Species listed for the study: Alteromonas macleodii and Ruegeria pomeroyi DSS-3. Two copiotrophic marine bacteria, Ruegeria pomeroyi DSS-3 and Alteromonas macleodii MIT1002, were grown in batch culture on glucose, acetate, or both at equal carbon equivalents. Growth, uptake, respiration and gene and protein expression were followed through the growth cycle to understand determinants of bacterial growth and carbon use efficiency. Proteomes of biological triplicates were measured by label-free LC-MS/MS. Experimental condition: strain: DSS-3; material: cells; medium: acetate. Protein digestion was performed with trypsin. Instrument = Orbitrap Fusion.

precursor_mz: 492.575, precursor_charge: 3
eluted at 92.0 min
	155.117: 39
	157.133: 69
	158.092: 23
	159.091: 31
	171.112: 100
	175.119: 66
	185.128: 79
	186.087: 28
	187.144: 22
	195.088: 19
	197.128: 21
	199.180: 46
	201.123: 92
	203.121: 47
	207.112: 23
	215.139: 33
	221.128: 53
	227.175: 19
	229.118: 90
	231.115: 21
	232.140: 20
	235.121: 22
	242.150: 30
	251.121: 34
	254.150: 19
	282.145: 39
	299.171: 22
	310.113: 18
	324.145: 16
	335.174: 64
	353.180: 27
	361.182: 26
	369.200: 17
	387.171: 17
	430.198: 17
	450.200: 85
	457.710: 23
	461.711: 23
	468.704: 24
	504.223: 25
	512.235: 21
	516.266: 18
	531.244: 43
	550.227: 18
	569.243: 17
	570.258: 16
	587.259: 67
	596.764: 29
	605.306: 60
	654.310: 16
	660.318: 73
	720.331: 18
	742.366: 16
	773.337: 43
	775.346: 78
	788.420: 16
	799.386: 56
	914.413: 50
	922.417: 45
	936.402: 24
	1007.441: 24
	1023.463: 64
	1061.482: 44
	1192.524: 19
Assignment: IAVMFDGHIMGER (99%)
PTMs: none | Molecular formula: C64H102N18O18S2 | Backbone bonds with an ion: 9 of 12 | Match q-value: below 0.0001 | Protein: Sugar ABC transporter, ATP-binding protein (SPO0378, Q5LXG3) | Position in protein: 475-487 | Protein's organism: Ruegeria pomeroyi
Annotated peaks:
	155.117: 39 ?
	157.133: 69 a2
	158.092: 23 y1-NH3
	159.091: 31 ?
	171.112: 100 ?
	175.119: 66 y1
	185.128: 79 b2
	186.087: 28 ?
	187.144: 22 ?
	195.088: 19 ?
	197.128: 21 ?
	199.180: 46 ?
	201.123: 92 ?
	203.121: 47 ?
	207.112: 23 ?
	215.139: 33 ?
	221.128: 53 ?
	227.175: 19 ?
	229.118: 90 ?
	231.115: 21 ?
	232.140: 20 ?
	235.121: 22 ?
	242.150: 30 ?
	251.121: 34 ?
	254.150: 19 ?
	282.145: 39 ?
	299.171: 22 ?
	310.113: 18 DGH internal
	324.145: 16 ?
	335.174: 64 ?
	353.180: 27 ?
	361.182: 26 y3
	369.200: 17 ?
	387.171: 17 ?
	430.198: 17 ?
	450.200: 85 ?
	457.710: 23 y8++
	461.711: 23 ?
	468.704: 24 ?
	504.223: 25 ?
	512.235: 21 ?
	516.266: 18 ?
	531.244: 43 y9++
	550.227: 18 ?
	569.243: 17 ?
	570.258: 16 ?
	587.259: 67 ?
	596.764: 29 y10++
	605.306: 60 y5
	654.310: 16 ?
	660.318: 73 ?
	720.331: 18 ?
	742.366: 16 y6
	773.337: 43 ?
	775.346: 78 ?
	788.420: 16 ?
	799.386: 56 y7
	914.413: 50 y8
	922.417: 45 ?
	936.402: 24 ?
	1007.441: 24 ?
	1023.463: 64 ?
	1061.482: 44 y9
	1192.524: 19 y10
Likely co-fragmented peptide: VEIITFDGSFHGR, charge 3, m/z 493.25; its peaks: b2 229.118, y2 232.140, y3 369.200, y4 516.266, y6 660.318, y7 775.346, y8 922.417, y9 1023.463